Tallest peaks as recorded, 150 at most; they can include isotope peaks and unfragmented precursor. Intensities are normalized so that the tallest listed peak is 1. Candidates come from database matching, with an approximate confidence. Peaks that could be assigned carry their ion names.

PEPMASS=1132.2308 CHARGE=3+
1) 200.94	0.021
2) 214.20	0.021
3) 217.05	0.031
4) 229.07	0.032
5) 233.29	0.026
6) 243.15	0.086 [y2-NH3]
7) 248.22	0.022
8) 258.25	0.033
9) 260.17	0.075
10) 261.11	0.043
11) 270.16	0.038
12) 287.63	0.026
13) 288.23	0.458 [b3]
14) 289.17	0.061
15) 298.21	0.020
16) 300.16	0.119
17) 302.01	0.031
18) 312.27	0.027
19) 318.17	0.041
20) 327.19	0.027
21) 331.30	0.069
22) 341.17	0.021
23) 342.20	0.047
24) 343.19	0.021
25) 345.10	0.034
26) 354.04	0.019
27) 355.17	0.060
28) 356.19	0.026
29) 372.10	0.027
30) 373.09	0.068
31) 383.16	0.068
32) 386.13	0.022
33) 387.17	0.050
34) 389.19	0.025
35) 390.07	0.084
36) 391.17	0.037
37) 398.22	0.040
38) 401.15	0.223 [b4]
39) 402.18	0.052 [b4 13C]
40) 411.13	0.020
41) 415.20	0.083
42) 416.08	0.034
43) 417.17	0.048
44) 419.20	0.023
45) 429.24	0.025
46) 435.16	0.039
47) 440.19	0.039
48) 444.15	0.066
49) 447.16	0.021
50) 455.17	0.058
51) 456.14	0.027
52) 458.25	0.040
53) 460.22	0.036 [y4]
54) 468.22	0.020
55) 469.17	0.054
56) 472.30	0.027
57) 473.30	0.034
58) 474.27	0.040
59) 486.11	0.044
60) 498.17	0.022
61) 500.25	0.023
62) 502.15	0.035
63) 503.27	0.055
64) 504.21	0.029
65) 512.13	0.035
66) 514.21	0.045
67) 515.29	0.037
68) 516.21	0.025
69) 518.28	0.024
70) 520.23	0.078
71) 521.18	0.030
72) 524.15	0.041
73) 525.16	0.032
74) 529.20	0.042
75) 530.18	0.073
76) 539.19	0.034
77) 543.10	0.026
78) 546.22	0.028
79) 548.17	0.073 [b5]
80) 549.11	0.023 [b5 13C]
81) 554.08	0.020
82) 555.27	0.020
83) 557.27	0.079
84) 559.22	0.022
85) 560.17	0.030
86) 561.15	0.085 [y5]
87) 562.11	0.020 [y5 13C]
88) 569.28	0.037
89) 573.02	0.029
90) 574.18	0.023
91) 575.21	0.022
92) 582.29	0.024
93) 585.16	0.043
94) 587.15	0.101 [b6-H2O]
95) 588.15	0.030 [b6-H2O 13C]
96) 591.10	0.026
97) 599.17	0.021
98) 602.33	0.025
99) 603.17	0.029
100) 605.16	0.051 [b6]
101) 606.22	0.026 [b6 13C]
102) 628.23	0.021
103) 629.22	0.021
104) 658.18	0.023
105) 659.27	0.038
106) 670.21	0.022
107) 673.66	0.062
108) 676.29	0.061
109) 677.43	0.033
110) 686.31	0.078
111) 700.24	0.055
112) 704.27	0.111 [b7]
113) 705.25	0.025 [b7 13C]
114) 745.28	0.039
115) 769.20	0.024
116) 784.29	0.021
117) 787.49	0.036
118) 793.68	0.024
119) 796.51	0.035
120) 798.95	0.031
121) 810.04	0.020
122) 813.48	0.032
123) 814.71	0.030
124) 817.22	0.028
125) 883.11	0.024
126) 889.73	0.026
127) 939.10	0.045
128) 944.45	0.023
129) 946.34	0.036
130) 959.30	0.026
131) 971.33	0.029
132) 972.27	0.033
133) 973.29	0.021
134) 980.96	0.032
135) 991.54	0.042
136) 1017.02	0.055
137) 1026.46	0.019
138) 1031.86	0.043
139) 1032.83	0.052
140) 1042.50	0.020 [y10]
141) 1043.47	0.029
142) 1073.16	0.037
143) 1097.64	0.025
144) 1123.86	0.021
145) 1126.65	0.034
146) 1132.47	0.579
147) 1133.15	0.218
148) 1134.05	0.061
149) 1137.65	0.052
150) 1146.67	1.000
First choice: TGELFGVTDALPMWVADMDFRAPEAITEALK
Chance of being right: 99%
Lower-ranked matches: none
Modified residues: none; Calculated monoisotopic mass: 3393.6625 Da; Bonds covered: 8 of 30; Organism: Bacillus subtilis; Precursor neutral mass: 3393.671 Da; Order not shown by the fragments: T1-E3, T8-R21, A22-I26, E28-K31

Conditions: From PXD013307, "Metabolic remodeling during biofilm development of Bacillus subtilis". organism=Bacillus subtilis subsp. subtilis NCIB 3610 = ATCC 6051 = DSM 10. Recorded for this sample: strain: NCIB 3610; material: pellicle biofilm cells; time: 32 h. Enzyme: trypsin. Ions fragmented via HCD. Fragment masses are of low resolution, good to about 0.5 m/z.